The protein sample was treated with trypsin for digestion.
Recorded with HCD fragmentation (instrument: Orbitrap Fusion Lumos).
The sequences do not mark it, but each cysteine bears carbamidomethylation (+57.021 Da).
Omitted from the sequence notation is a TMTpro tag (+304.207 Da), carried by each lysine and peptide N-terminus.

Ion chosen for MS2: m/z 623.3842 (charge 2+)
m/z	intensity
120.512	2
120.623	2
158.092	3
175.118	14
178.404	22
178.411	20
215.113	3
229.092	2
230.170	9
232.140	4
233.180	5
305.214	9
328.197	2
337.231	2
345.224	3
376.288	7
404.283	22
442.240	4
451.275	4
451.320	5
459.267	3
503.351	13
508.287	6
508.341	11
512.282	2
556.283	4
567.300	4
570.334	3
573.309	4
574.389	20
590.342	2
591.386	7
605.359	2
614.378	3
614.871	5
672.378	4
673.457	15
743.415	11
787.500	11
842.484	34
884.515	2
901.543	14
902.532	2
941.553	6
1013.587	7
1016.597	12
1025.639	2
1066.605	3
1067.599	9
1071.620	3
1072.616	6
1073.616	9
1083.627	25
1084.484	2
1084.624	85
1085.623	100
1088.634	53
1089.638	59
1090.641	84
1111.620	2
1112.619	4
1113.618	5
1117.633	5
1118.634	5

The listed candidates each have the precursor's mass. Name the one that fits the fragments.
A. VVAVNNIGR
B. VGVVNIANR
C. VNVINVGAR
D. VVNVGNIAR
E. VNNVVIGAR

A. b and y ion matches: 14 for A, 3 for B, 3 for C, 5 for D and 3 for E.

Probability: 99%
Identified fragments:
y1: 175.118
y2: 232.140
y3: 345.224
y4: 459.267
y5: 573.309
y6: 672.378
y7: 743.415
y8: 842.484
b1: 404.283
b2: 503.351
b3: 574.389
b4: 673.457
b5: 787.500
b6: 901.543
y1-NH3: 158.092
y2-NH3: 215.113
y3-NH3: 328.197
y4-NH3: 442.240
y5-NH3: 556.283
b6-NH3: 884.515
a1: 376.288
parent-H2O^2: 614.378
parent-NH3^2: 614.871
cleaved tag: 305.214